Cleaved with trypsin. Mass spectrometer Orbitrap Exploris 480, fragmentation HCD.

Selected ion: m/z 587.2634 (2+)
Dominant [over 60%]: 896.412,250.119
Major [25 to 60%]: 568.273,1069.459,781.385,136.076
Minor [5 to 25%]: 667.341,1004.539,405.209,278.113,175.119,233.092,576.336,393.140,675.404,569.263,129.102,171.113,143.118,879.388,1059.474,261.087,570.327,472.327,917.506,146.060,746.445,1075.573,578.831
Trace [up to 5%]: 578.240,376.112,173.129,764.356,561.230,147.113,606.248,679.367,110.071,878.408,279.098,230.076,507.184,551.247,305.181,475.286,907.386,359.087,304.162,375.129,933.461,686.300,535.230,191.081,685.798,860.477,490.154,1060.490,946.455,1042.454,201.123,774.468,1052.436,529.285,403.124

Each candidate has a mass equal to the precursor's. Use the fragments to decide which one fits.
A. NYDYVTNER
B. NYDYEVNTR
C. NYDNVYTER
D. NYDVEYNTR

C, i.e. NYDNVYTER.

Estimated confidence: 99%
Marked peaks: 136.08: imm Y | 175.12: y1 | 230.08: int. DN | 250.12: a2 | 261.09: b2-NH3 | 278.11: b2 | 279.10: int. YD | 304.16: y2 | 375.13: b3-H2O | 376.11: b3-NH3 | 393.14: b3 | 405.21: y3 | 490.15: b4-NH3 | 507.18: b4 | 551.25: y4-NH3 | 568.27: y4 | 606.25: b5 | 667.34: y5 | 764.36: y6-NH3 | 781.39: y6 | 878.41: y7-H2O | 879.39: y7-NH3 | 896.41: y7 | 1042.45: y8-NH3 | 1059.47: y8
Probable co-eluting peptide: VASGNAVTGLTGK (2+), giving 147.11: y1 | 171.11: b2 | 305.18: y3 | 475.29: y5 | 576.34: y6 | 675.40: y7 | 746.45: y8 | 917.51: y10 | 1004.54: y11 | 1075.57: y12